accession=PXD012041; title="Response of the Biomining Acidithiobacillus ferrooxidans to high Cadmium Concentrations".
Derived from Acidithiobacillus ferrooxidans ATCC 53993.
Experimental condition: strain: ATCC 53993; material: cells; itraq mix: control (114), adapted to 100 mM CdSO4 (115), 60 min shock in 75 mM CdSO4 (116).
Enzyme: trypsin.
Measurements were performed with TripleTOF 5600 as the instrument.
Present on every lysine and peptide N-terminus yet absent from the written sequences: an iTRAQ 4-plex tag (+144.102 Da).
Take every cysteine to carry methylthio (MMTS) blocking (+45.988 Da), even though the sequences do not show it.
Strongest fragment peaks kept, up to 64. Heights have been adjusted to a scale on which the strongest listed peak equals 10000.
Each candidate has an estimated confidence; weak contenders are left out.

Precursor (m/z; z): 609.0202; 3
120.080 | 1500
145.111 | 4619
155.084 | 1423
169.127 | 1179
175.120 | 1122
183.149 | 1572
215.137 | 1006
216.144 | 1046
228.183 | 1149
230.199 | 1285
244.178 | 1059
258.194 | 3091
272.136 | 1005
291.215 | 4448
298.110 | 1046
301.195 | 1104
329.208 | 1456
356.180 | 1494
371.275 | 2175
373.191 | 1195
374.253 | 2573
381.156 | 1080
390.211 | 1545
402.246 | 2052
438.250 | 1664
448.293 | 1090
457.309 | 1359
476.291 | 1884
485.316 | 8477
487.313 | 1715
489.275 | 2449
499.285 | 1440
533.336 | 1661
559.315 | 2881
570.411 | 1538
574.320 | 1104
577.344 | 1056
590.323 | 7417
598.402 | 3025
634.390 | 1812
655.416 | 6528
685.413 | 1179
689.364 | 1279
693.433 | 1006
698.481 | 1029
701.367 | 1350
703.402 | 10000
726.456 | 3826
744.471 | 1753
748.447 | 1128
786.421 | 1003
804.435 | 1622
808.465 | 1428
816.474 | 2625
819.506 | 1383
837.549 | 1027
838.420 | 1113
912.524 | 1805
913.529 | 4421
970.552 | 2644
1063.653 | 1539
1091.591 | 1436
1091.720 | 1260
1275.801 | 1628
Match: IINLGAEGPILTVTNR 0.99
Mods: only the fixed ones
Theoretical neutral mass: 1824.0591 Da
Share of listed intensity explained: 48%
Bonds covered: 14 of 15
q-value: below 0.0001
Stretches of unproven order: T14-N15
Assignments: y1+ at 175.12; internal-LT at 215.14; a1+ at 230.20; b1+ at 258.19; y2-NH3+ at 272.14; b2+ at 371.28; y3+ at 390.21; b3+ at 485.32; y4+ at 489.28; y5+ at 590.32; b4+ at 598.40; b5+ at 655.42; y6-H2O+ at 685.41; y6+ at 703.40; b6+ at 726.46; y7+ at 816.47; b8+ at 912.52; y8+ at 913.53; y9+ at 970.55